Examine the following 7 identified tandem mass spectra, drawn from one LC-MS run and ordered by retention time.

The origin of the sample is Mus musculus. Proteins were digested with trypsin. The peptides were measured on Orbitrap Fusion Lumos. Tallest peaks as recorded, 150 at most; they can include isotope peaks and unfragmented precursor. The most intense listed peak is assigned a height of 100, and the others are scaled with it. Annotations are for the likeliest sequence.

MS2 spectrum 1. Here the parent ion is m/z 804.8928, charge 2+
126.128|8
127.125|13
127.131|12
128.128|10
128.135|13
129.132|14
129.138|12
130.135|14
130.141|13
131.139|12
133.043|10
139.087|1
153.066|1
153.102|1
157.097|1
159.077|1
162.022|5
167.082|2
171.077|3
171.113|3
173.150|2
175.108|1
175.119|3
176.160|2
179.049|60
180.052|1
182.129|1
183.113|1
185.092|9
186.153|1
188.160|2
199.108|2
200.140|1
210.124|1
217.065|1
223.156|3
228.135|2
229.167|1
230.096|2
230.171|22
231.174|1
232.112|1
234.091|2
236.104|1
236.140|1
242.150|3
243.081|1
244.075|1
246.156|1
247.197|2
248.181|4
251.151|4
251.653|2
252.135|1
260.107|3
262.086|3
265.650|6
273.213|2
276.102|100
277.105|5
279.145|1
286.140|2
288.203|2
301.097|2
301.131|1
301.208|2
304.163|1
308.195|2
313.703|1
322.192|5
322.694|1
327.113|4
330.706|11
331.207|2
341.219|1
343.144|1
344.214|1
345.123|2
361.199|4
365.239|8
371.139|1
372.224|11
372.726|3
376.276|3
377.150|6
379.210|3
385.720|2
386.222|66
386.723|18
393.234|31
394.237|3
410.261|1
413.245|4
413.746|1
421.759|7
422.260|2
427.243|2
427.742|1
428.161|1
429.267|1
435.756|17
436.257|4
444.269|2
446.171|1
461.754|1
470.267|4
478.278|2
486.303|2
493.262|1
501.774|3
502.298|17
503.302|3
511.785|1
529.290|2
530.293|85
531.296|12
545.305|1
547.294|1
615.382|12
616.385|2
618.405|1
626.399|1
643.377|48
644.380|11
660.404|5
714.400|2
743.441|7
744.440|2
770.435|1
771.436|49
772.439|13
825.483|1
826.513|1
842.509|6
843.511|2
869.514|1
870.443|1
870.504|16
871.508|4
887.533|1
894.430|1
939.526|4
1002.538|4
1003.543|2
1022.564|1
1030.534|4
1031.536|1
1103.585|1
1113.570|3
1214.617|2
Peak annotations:
179.049,y(1)
276.102,y(2)
377.150,y(3)
393.234,b(1)
530.293,b(2)
643.377,b(3)
771.436,b(4)
870.504,b(5)
435.756,b(5)^2
1030.534,b(6)
427.243,b(5)-NH3^2
1113.570,b(7)-H2O
1214.617,b(8)-H2O
365.239,a(1)
502.298,a(2)
615.382,a(3)
743.441,a(4)
842.509,a(5)
1002.538,a(6)
171.113,int(TP-CO)
199.108,int(TP)
200.140,int(QV-CO)
223.156,int(HI-CO)
228.135,int(QV)
232.112,int(VC(cam)-CO)
234.091,int(C(cam)T-CO)
242.150,int(IQ)
244.075,int(C(cam)T-H2O)
251.151,int(HI)
260.107,int(VC(cam))
262.086,int(C(cam)T)
341.219,int(IQV)
379.210,int(HIQ)
478.278,int(HIQV)
133.043,imm(C(cam))
230.171,cleaved tag
126.128,reporter ion
127.125,reporter ion
127.131,reporter ion
128.128,reporter ion
128.135,reporter ion
129.132,reporter ion
129.138,reporter ion
130.135,reporter ion
130.141,reporter ion
131.139,reporter ion
180.052,y(1)+i
231.174,cleaved tag+i
277.105,y(2)+i
394.237,b(1)+i
427.742,b(5)-NH3^2+i
436.257,b(5)^2+i
503.302,a(2)+i
531.296,b(2)+i
616.385,a(3)+i
644.380,b(3)+i
744.440,a(4)+i
772.439,b(4)+i
843.511,a(5)+i
871.508,b(5)+i
1003.543,a(6)+i
1031.536,b(6)+i
Best hit: (tmt)-YHIQVC(cam)TTTPC(cam)
Certainty: high, 99%
Theoretical neutral mass: 1607.7639 Da
Error: +4.4 ppm
Intensity explained: 73%
Bond coverage: 9 of 10
From protein: NADH dehydrogenase [ubiquinone] flavoprotein 2, mitochondrial (Ndufv2, Q9D6J6)
Precursor neutral mass: 1607.771 Da

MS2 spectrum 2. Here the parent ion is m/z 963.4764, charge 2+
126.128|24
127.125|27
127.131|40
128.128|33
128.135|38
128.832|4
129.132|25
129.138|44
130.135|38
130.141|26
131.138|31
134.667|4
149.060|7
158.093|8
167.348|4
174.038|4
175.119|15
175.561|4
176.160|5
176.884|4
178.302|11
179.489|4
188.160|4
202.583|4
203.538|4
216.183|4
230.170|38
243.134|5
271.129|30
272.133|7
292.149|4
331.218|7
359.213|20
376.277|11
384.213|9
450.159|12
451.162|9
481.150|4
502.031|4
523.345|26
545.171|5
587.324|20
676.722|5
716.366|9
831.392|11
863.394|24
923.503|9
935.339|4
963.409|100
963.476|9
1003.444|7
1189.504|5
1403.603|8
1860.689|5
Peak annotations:
376.277,y(1)
523.345,y(2)
923.503,y(6)
359.213,b(1)
587.324,b(3)
716.366,b(4)
831.392,b(5)
1003.444,b(7)
1189.504,b(9)
1403.603,b(11)
331.218,a(1)
963.476,parent^2
230.170,cleaved tag
126.128,reporter ion
127.125,reporter ion
127.131,reporter ion
128.128,reporter ion
128.135,reporter ion
129.132,reporter ion
129.138,reporter ion
130.135,reporter ion
130.141,reporter ion
131.138,reporter ion
Best hit: (tmt)-ELDEN(deam)GDGEVDFK(tmt)
Certainty: high, 99%
Theoretical neutral mass: 1924.9308 Da
Error: +3.9 ppm
Intensity explained: 61%
Bond coverage: 8 of 12
From protein: Protein S100-A1 (S100a1, P56565)
Precursor neutral mass: 1924.938 Da

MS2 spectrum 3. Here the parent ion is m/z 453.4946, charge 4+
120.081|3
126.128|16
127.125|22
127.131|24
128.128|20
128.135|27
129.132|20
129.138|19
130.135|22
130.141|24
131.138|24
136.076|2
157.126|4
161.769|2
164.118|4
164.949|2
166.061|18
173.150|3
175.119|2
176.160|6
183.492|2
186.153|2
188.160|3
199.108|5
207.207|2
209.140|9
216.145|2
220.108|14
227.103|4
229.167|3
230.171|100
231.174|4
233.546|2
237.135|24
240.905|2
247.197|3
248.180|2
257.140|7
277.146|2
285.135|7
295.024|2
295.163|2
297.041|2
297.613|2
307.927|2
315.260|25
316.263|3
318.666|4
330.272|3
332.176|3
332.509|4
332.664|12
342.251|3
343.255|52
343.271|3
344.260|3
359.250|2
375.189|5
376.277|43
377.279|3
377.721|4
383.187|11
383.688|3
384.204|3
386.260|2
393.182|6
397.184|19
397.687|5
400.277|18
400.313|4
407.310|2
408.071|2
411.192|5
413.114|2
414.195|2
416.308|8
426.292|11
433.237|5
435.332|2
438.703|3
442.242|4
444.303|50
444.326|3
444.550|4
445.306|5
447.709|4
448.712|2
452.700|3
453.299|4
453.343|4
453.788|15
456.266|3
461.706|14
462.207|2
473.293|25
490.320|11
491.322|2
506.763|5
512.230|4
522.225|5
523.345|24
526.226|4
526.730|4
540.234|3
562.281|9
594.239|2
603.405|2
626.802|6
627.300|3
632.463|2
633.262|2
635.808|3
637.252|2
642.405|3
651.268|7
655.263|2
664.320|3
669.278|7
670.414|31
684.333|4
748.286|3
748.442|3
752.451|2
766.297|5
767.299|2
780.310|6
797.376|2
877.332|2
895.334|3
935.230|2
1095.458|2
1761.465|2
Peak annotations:
376.277,y(1)
490.320,y(2)
603.405,y(3)
442.242,y(5)^2
506.763,y(6)^2
635.808,y(8)^2
684.333,y(9)^2
343.255,b(1)
444.303,b(2)
359.250,y(1)-NH3
473.293,y(2)-NH3
433.237,y(5)-H2O^2
562.281,y(7)-H2O^2
626.802,y(8)-H2O^2
426.292,b(2)-H2O
523.345,b(3)-H2O
315.260,a(1)
416.308,a(2)
230.171,cleaved tag
126.128,reporter ion
127.125,reporter ion
127.131,reporter ion
128.128,reporter ion
128.135,reporter ion
129.132,reporter ion
129.138,reporter ion
130.135,reporter ion
130.141,reporter ion
131.138,reporter ion
231.174,cleaved tag+i
316.263,a(1)+i
344.260,b(1)+i
377.279,y(1)+i
445.306,b(2)+i
491.322,y(2)+i
627.300,y(8)-H2O^2+i
Best hit: (tmt)-LTPEEEEILNK(tmt) + a calcium ion in place of two protons (+37.947 Da) (site open)
Certainty: fairly high, 90%
From protein: Small ribosomal subunit protein eS8 (Rps8, P62242)
Precursor neutral mass: 1809.949 Da

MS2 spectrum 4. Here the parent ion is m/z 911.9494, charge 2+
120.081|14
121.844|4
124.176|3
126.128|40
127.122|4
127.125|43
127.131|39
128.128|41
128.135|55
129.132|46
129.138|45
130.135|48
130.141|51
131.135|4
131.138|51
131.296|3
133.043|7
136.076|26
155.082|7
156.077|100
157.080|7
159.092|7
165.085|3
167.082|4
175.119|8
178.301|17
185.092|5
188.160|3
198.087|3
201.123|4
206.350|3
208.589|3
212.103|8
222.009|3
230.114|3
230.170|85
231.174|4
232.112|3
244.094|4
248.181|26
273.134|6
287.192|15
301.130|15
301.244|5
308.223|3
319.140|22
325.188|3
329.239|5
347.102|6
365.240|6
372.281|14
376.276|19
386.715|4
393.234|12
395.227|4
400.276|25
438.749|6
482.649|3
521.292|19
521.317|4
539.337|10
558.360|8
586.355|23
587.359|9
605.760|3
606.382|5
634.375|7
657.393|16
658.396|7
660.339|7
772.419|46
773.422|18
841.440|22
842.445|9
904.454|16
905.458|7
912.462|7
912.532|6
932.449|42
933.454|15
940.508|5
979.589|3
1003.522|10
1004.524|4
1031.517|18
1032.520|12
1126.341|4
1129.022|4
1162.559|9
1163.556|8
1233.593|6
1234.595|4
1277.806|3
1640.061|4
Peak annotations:
156.077,y(1)
319.140,y(2)
287.192,b(1)
400.276,b(2)
586.355,b(3)
657.393,b(4)
772.419,b(5)
932.449,b(6)
1031.517,b(7)
1162.559,b(8)
1233.593,b(9)
301.130,y(2)-H2O
372.281,a(2)
558.360,a(3)
904.454,a(6)
1003.522,a(7)
212.103,int(ATG-H2O)
230.114,int(ATG)
347.102,int(ADC(cam))
133.043,imm(C(cam))
136.076,imm(Y)
159.092,imm(W)
230.170,cleaved tag
126.128,reporter ion
127.122,reporter ion
127.125,reporter ion
127.131,reporter ion
128.128,reporter ion
128.135,reporter ion
129.132,reporter ion
129.138,reporter ion
130.135,reporter ion
130.141,reporter ion
131.135,reporter ion
131.138,reporter ion
157.080,y(1)+i
231.174,cleaved tag+i
587.359,b(3)+i
658.396,b(4)+i
773.422,b(5)+i
905.458,a(6)+i
933.454,b(6)+i
1004.524,a(7)+i
1032.520,b(7)+i
1163.556,b(8)+i
1234.595,b(9)+i
Best hit: (tmt)-GLWADC(cam)VMATGLYH
Certainty: high, 99%
Theoretical neutral mass: 1821.8745 Da
Error: +5.3 ppm
Intensity explained: 77%
Bond coverage: 11 of 13
From protein: Claudin-11 (Cldn11, Q60771)
Precursor neutral mass: 1821.884 Da

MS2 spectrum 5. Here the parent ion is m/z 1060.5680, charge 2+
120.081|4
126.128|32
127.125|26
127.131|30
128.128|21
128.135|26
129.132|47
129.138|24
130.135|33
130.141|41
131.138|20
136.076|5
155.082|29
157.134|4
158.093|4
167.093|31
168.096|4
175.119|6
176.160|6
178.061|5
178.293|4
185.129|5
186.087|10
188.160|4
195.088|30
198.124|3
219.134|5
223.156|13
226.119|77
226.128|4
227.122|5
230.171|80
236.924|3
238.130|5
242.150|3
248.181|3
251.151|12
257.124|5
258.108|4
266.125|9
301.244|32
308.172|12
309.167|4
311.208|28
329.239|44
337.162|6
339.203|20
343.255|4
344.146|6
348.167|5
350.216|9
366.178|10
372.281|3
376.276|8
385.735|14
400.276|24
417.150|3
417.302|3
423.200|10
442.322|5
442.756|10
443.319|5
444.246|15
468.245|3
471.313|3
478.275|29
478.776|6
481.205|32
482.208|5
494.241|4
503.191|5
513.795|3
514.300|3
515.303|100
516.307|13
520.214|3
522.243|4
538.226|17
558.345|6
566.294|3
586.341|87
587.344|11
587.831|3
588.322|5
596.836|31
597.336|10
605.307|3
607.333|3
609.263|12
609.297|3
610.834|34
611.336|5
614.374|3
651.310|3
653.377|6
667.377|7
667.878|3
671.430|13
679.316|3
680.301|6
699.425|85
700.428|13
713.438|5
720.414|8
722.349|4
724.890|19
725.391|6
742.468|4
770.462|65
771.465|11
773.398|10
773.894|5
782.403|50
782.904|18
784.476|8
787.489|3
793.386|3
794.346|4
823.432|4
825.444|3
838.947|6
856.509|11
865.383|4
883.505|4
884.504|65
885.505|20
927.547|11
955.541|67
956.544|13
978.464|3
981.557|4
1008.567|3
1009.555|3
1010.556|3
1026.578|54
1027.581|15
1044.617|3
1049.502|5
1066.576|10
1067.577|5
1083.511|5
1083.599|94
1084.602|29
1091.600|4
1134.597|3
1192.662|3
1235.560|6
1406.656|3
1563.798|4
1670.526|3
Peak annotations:
219.134,y(2)
444.246,y(5)
329.239,b(1)
400.276,b(2)
515.303,b(3)
586.341,b(4)
699.425,b(5)
770.462,b(6)
884.504,b(7)
955.541,b(8)
1026.578,b(9)
1083.599,b(10)
610.834,b(11)^2
667.377,b(12)^2
724.890,b(13)^2
1563.798,b(14)
782.403,b(14)^2
838.947,b(15)^2
1008.567,b(9)-H2O
1009.555,b(9)-NH3
1066.576,b(10)-NH3
773.398,b(14)-H2O^2
301.244,a(1)
372.281,a(2)
558.345,a(4)
671.430,a(5)
742.468,a(6)
856.509,a(7)
927.547,a(8)
155.082,int(PG)
157.134,int(AL-CO)
158.093,int(AN-CO)
167.093,int(GH-CO)
185.129,int(AL)
186.087,int(AN)
195.088,int(GH)
223.156,int(HL-CO)
226.119,int(PGA)
242.150,int(GAL)
251.151,int(HL)
257.124,int(ANA)
258.108,int(ADA)
266.125,int(AGH)
308.172,int(GHL)
337.162,int(AAGH)
339.203,int(LPGA)
344.146,int(LDD)
366.178,int(HLD)
423.200,int(GHLD)
481.205,int(HLDD)
230.171,cleaved tag
126.128,reporter ion
127.125,reporter ion
127.131,reporter ion
128.128,reporter ion
128.135,reporter ion
129.132,reporter ion
129.138,reporter ion
130.135,reporter ion
130.141,reporter ion
131.138,reporter ion
168.096,int(GH-CO)+i
227.122,int(PGA)+i
482.208,int(HLDD)+i
516.307,b(3)+i
587.344,b(4)+i
611.336,b(11)^2+i
667.878,b(12)^2+i
700.428,b(5)+i
725.391,b(13)^2+i
771.465,b(6)+i
773.894,b(14)-H2O^2+i
782.904,b(14)^2+i
885.505,b(7)+i
956.544,b(8)+i
1010.556,b(9)-NH3+i
1027.581,b(9)+i
1067.577,b(10)-NH3+i
1084.602,b(10)+i
Best hit: (tmt)-VADALANAAGHLDDLPGALS
Certainty: high, 99%
Theoretical neutral mass: 2119.1112 Da
Error: +4.8 ppm
Intensity explained: 81%
Bond coverage: 16 of 19
Precursor neutral mass: 2119.121 Da

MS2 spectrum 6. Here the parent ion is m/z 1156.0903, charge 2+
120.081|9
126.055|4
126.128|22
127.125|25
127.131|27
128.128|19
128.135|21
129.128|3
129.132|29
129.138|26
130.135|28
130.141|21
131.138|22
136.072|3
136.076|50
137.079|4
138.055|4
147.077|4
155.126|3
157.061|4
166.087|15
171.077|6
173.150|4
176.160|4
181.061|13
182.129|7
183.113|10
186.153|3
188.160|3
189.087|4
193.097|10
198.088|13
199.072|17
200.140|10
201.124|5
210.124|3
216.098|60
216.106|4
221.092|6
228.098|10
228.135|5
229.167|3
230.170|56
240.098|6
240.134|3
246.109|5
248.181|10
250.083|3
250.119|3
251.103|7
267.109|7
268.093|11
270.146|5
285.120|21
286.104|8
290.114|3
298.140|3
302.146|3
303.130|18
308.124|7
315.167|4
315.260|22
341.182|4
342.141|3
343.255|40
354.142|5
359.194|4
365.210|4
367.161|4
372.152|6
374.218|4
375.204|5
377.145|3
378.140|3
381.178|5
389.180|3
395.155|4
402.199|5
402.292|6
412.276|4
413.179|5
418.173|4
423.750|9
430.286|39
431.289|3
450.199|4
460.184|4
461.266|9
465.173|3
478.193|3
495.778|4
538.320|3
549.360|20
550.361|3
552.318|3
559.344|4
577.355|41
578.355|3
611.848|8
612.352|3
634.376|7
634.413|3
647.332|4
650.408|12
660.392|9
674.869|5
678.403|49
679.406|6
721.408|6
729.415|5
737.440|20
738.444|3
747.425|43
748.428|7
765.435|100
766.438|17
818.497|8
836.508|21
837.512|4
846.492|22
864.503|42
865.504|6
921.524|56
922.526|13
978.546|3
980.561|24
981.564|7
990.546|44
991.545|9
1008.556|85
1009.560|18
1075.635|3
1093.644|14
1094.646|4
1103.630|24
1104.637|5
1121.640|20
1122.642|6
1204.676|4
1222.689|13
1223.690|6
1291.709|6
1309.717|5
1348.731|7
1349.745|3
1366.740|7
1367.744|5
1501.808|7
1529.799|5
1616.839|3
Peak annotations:
166.087,y(1)
343.255,b(1)
430.286,b(2)
577.355,b(3)
678.403,b(4)
765.435,b(5)
864.503,b(6)
921.524,b(7)
1008.556,b(8)
1121.640,b(9)
1222.689,b(10)
1309.717,b(11)
1366.740,b(12)
1529.799,b(13)
1616.839,b(14)
375.204,y(3)-H2O
412.276,b(2)-H2O
559.344,b(3)-H2O
660.392,b(4)-H2O
747.425,b(5)-H2O
846.492,b(6)-H2O
990.546,b(8)-H2O
1103.630,b(9)-H2O
1204.676,b(10)-H2O
1291.709,b(11)-H2O
1348.731,b(12)-H2O
315.260,a(1)
402.292,a(2)
549.360,a(3)
650.408,a(4)
737.440,a(5)
836.508,a(6)
980.561,a(8)
1093.644,a(9)
1501.808,a(13)
171.077,int(TS-H2O)
183.113,int(SI-H2O)
189.087,int(TS)
193.097,int(GY-CO)
198.088,int(SQ-H2O)
200.140,int(QV-CO)
201.124,int(SI)
216.098,int(SQ)
221.092,int(GY)
228.098,int(TSG-H2O)
228.135,int(QV)
246.109,int(TSG)
251.103,int(YS)
285.120,int(SQS-H2O)
290.114,int(SGY-H2O)
303.130,int(SQS)
308.124,int(SGY)
315.167,int(SQV)
359.194,int(GSIT)
395.155,int(SGYS)
402.199,int(SSQV)
120.081,imm(F)
136.076,imm(Y)
230.170,cleaved tag
126.128,reporter ion
127.125,reporter ion
127.131,reporter ion
128.128,reporter ion
128.135,reporter ion
129.128,reporter ion
129.132,reporter ion
129.138,reporter ion
130.135,reporter ion
130.141,reporter ion
131.138,reporter ion
137.079,imm(Y)+i
431.289,b(2)+i
550.361,a(3)+i
578.355,b(3)+i
679.406,b(4)+i
738.444,a(5)+i
748.428,b(5)-H2O+i
766.438,b(5)+i
837.512,a(6)+i
865.504,b(6)+i
922.526,b(7)+i
981.564,a(8)+i
991.545,b(8)-H2O+i
1009.560,b(8)+i
1094.646,a(9)+i
1104.637,b(9)-H2O+i
1122.642,b(9)+i
1223.690,b(10)+i
1349.745,b(12)-H2O+i
1367.744,b(12)+i
Best hit: (tmt)-LSFTSVGSITSGYSQSSQVF
Certainty: high, 99%
Theoretical neutral mass: 2310.1582 Da
Error: +3.4 ppm
Intensity explained: 84%
Bond coverage: 15 of 19
From protein: Neurofilament light polypeptide (Nefl, P08551)
Precursor neutral mass: 2310.166 Da

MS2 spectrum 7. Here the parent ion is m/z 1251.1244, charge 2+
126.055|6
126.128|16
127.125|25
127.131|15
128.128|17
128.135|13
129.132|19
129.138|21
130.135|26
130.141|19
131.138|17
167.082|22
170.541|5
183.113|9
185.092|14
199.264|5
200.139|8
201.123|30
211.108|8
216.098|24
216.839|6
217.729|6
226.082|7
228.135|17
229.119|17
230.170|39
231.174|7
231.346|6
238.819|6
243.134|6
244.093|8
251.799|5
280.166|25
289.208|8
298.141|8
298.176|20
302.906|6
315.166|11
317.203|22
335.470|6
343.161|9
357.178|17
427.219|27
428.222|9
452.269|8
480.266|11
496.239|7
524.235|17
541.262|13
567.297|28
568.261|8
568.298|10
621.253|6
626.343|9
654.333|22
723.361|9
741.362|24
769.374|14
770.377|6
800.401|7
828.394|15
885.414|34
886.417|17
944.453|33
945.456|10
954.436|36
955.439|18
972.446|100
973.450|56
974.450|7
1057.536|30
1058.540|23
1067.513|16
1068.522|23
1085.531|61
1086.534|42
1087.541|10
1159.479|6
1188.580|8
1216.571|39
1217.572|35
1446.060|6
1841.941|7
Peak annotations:
317.203,b(1)
480.266,b(2)
567.297,b(3)
654.333,b(4)
741.362,b(5)
828.394,b(6)
885.414,b(7)
972.446,b(8)
1085.531,b(9)
1216.571,b(10)
954.436,b(8)-H2O
1067.513,b(9)-H2O
289.208,a(1)
452.269,a(2)
800.401,a(6)
944.453,a(8)
1057.536,a(9)
1188.580,a(10)
167.082,int(PS-H2O)
183.113,int(SL-H2O)
185.092,int(PS)
200.139,int(NL-CO)
201.123,int(SL)
216.098,int(SQ)
226.082,int(EN-H2O)
228.135,int(NL)
229.119,int(LD)
243.134,int(LE)
244.093,int(EN)
280.166,int(PSL-H2O)
298.176,int(PSL)
315.166,int(SQV)
343.161,int(NLD)
357.178,int(LEN)
427.219,int(PSLE)
541.262,int(PSLEN)
230.170,cleaved tag
126.128,reporter ion
127.125,reporter ion
127.131,reporter ion
128.128,reporter ion
128.135,reporter ion
129.132,reporter ion
129.138,reporter ion
130.135,reporter ion
130.141,reporter ion
131.138,reporter ion
231.174,cleaved tag+i
428.222,int(PSLE)+i
568.298,b(3)+i
886.417,b(7)+i
945.456,a(8)+i
955.439,b(8)-H2O+i
973.450,b(8)+i
974.450,b(8)+2i
1058.540,a(9)+i
1086.534,b(9)+i
1087.541,b(9)+2i
1217.572,b(10)+i
Best hit: (tmt)-SYSSSSGSLMPSLENLDLSQVA
Certainty: fairly high, 90%
Theoretical neutral mass: 2500.2206 Da
Error: +5.5 ppm
Intensity explained: 87%
Bond coverage: 10 of 21
From protein: Neurofilament light polypeptide (Nefl, P08551)
Precursor neutral mass: 2500.234 Da